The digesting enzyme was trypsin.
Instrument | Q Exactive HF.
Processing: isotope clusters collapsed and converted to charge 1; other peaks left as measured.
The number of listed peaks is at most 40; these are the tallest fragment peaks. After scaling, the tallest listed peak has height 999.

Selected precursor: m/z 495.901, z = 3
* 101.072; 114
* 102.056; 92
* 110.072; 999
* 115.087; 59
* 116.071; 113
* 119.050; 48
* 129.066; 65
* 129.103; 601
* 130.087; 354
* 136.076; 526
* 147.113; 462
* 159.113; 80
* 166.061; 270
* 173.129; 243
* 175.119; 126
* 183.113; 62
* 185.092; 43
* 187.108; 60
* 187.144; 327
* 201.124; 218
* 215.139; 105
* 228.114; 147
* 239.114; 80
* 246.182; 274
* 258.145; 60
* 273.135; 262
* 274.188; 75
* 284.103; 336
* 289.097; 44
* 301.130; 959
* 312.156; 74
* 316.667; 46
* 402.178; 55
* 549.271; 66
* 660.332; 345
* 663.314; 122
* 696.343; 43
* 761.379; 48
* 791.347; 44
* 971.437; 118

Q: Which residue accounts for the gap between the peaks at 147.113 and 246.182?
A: With a residue mass of 99.068, valine (V) matches the gap of 99.069.

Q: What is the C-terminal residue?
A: K, lysine.

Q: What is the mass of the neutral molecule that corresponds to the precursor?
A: 1484.681 Da; that is (m/z − 1.00728) times 3.

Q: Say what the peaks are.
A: 147.113 = y(1) +K, 246.182 = y(2) +V, 549.271 = y(4) +C[+57.0215]E[+14.0157], 663.314 = y(5) +N, 971.437 = y(8) +NGH, 301.130 = b(2) +YH, 402.178 = b(3) +T, 129.103 = y(1)-H2O, 130.087 = y(1)-NH3, 273.135 = a(2), 187.144 = internal TI-CO, 215.139 = internal TI, 239.114 = internal HT, 110.072 = immonium H, 136.076 = immonium Y

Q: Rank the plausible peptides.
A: YHTINGHNC[+57.0215]E[+14.0157]VK
Reliability: 90%
Could also be: none